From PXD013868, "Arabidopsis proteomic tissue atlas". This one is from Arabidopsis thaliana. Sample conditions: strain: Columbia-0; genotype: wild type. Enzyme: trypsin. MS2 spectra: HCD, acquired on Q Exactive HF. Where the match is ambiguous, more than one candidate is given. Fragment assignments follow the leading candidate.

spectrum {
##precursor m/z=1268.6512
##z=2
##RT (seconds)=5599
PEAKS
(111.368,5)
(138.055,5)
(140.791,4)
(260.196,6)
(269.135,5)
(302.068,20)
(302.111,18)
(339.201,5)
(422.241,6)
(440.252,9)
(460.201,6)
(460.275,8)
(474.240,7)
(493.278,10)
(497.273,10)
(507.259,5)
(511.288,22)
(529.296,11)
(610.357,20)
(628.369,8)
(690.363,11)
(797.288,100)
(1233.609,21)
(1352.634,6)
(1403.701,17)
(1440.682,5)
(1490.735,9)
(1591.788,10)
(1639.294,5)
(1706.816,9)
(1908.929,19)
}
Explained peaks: {"y2": 260.20, "b4-H2O": 339.20, "b5-H2O": 440.25, "y4": 460.28, "b6-H2O": 511.29, "b6": 529.30, "b7-H2O": 610.36, "b7": 628.37, "y6": 690.36, "y11": 1233.61, "y13": 1403.70, "y14": 1490.74, "y15": 1591.79, "y16": 1706.82, "y18": 1908.93}
Best candidate: SVVATAVTTDTSGIEVDTVTEAELK
P(correct): 90%
PTMs: none; Chemical formula: C107H182N26O44; Precursor error: +3.0 ppm; Share of listed intensity explained: 46%; Backbone bonds with an ion: 10 of 24; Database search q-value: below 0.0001; Neutral mass: 2535.288 Da; Residues whose order the peaks leave open: S1-A6, G13-I14, E15-V19, T20-E21, A22-E23, L24-K25